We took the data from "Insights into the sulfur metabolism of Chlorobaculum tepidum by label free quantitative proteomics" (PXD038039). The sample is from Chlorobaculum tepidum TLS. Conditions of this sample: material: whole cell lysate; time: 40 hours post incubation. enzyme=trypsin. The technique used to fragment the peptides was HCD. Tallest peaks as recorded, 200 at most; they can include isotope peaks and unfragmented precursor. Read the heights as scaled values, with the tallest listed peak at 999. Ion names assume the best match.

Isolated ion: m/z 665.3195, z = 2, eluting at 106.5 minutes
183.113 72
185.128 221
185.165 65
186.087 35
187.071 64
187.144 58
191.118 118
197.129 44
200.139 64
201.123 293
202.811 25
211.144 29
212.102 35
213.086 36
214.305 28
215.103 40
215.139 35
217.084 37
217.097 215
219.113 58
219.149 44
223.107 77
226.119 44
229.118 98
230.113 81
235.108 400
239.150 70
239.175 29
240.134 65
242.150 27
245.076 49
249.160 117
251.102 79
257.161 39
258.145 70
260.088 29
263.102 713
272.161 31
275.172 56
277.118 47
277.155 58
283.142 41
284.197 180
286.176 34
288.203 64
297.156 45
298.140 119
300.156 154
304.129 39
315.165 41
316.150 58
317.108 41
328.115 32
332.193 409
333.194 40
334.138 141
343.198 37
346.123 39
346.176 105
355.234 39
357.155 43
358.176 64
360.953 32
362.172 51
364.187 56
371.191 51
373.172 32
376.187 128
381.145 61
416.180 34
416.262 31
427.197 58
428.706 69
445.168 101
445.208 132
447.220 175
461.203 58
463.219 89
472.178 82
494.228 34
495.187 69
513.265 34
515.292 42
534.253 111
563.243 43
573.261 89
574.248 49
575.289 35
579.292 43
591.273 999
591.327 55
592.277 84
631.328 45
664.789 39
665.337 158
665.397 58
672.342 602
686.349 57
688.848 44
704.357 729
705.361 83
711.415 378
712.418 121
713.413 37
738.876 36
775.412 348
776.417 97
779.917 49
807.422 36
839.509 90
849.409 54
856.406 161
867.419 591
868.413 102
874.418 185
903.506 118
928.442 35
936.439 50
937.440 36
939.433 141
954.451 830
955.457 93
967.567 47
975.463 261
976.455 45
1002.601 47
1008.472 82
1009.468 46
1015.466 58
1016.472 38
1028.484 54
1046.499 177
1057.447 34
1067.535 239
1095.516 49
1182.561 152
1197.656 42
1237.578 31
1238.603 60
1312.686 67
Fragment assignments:
183.113 LS-H2O internal
186.087 GQ internal
201.123 LS internal
223.107 SY-CO internal
229.118 DL internal
235.108 a2
249.160 YI-CO internal
251.102 SY internal
257.161 y2-H2O
258.145 y2-NH3
260.088 GSD internal
263.102 b2
275.172 y2
277.155 YI internal
298.140 DLS-H2O internal
315.165 y3-NH3
316.150 DLS internal
317.108 GSDG internal
332.193 y3
333.194 y3 isotope
346.176 LSY-H2O internal
358.176 b3-H2O
364.187 LSY internal
373.172 IGSD internal
376.187 b3
445.208 b4-H2O
447.220 y4
463.219 b4
534.253 y5
573.261 y6-H2O
574.248 y6-NH3
591.273 y6
592.277 y6 isotope
686.349 y7-H2O
704.357 y7
705.361 y7 isotope
849.409 y8-H2O
867.419 y8
936.439 y9-H2O
937.440 y9-H2O isotope
954.451 y9
955.457 y9 isotope
1067.535 y10
1182.561 y11
Top hit: FDLSYIGSDGQK - 99%
Mods: none
Error: -0.3 ppm
Intensity explained: 51%
Bond coverage: 10 of 11
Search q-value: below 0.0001
Source protein: Threonine--tRNA ligase (thrS, Q8KAN0)
Species: Chlorobaculum tepidum
Likely also present: ALDAFVDETQKPVTGM(ox)VR/3 at m/z 665.01, with b2 185.128, b3 300.156, b4 371.191, y5 579.292, y7 775.412, y8 903.506